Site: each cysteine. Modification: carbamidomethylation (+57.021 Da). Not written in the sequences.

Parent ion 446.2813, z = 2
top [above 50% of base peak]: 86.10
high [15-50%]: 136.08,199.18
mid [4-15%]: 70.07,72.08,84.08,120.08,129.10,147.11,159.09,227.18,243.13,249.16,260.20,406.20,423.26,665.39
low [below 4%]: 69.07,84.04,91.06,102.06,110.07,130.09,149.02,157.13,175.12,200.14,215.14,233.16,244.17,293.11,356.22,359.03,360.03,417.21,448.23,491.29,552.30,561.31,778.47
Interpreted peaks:
mz,ion
147.11,y1 +K
260.20,y2 +I
423.26,y3 +Y
552.30,y4 +E
665.39,y5 +L
778.47,y6 +L
227.18,b2 +LL
129.10,y1-H2O
130.09,y1-NH3
199.18,a2
215.14,int. LE-CO
243.13,int. LE
293.11,int. EY
356.22,int. LLE
406.20,int. LEY
84.04,E-H2O immonium
84.08,K-NH3 immonium
86.10,L/I immonium
102.06,E immonium
136.08,Y immonium
Leading candidate: LLLEYIK
Reliability: 25%
Runners-up: LILEYIK (25%); LLIEYLK (25%); LLLEYLK (25%)
I/L variants: identical fragment masses.
Observed mass: 890.548 Da

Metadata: Sample source (organism): Glycine max. Sample details: material: leaf; setting: growth chamber, vermiculite; time: 28 days after planting. Digestion protease: trypsin. Recorded on Q Exactive HF.